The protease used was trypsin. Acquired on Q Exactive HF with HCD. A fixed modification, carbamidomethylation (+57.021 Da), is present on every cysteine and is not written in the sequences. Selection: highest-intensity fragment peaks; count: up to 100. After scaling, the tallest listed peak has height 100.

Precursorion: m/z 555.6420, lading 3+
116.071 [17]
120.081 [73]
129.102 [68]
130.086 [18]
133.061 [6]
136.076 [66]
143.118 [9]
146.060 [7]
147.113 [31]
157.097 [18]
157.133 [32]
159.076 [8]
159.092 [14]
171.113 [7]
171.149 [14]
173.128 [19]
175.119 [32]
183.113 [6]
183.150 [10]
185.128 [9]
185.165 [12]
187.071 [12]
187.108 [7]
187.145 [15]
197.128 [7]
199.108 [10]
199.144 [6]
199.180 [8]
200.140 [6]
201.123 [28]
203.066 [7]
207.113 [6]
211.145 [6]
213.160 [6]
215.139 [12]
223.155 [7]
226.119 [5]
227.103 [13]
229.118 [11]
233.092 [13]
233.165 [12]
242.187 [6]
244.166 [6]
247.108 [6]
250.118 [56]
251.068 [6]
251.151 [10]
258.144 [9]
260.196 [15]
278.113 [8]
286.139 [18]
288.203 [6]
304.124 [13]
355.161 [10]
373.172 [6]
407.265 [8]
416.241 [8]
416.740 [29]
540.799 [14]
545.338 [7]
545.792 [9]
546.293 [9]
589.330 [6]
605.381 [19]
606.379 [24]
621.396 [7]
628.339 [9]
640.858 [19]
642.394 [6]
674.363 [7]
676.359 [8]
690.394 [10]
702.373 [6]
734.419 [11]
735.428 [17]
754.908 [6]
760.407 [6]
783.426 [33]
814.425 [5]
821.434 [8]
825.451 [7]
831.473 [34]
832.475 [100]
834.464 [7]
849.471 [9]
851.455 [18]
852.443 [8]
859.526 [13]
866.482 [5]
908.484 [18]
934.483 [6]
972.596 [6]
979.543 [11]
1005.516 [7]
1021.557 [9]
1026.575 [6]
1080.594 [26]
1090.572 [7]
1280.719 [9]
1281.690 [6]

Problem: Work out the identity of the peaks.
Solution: 147.113 y1 +K, 260.196 y2 +L, 407.265 y3 +F, 621.396 y5 +TL, 851.455 y7 +DD, 979.543 y8 +K, 1080.594 y9 +T, 540.799 y9++, 1280.719 y11 +SI, 640.858 y11++, 690.394 y12++ +V, 754.908 y13++ +E, 783.426 y14++ +G, 157.097 b2 +VG, 286.139 b3 +E, 130.086 y1-NH3, 242.187 y2-H2O, 129.102 a2, 258.144 a3, 373.172 int(GEVS), 120.081 imm F

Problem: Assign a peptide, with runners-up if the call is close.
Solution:
- VGEVSITKDDTLFLK | confident

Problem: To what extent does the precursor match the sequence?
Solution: The calculated value is m/z 555.6417, and the resulting error is +0.6 ppm.

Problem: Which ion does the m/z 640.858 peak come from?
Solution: It is y11++ at m/z 640.858: the last 11 residues (SITKDDTLFLK), charge 2+.